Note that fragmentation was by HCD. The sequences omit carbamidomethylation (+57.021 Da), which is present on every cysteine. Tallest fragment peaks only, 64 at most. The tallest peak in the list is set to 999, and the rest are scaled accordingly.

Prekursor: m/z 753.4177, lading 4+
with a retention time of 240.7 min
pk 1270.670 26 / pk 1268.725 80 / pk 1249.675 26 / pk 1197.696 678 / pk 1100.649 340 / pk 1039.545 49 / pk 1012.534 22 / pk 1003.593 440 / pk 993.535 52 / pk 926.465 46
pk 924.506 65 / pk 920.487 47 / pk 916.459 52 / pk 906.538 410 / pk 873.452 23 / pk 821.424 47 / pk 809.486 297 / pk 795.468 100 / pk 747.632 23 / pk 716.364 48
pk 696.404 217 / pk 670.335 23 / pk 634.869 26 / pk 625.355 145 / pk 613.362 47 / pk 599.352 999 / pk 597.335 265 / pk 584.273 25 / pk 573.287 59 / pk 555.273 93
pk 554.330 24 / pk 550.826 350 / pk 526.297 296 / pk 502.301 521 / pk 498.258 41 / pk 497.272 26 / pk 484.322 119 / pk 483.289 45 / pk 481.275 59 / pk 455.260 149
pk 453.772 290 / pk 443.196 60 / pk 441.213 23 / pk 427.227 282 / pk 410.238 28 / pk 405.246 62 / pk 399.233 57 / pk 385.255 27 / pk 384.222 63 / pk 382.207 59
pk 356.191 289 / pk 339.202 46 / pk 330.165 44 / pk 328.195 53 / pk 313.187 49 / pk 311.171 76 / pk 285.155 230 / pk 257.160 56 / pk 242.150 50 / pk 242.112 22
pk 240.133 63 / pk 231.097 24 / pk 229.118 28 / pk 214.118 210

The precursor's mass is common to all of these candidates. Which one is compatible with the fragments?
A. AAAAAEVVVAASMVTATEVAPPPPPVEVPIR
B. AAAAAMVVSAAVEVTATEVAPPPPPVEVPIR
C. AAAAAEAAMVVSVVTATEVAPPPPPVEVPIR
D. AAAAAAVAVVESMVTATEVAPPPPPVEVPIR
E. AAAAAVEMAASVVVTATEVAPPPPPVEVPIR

D
b and y ions matched in the spectrum: 19 for A, 18 for B, 18 for C, 24 for D and 19 for E.

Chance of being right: 0.90
Interpreted peaks: 599.352 y11²⁺, 1197.696 y11, 502.301 y9²⁺, 1003.593 y9, 906.538 y8, 550.826 y10²⁺, 1100.649 y10, 809.486 y7, 526.297 b7, 453.772 y8²⁺, 356.191 b5, 427.227 b6, 597.335 b8, 285.155 b4, 696.404 b9, 214.118 b3, 484.322 y4, 795.468 b10, 1268.725 y12, 924.506 b11, 405.246 y7²⁺, 399.233 a6, 257.160 a4, 328.195 a5, 993.535 b12-H2O, 242.150 internal AAV, 313.187 internal AAAV, 613.362 y5, 330.165 internal TEV, 229.118 internal VE, 385.255 y3, 634.869 y12²⁺, 231.097 internal TE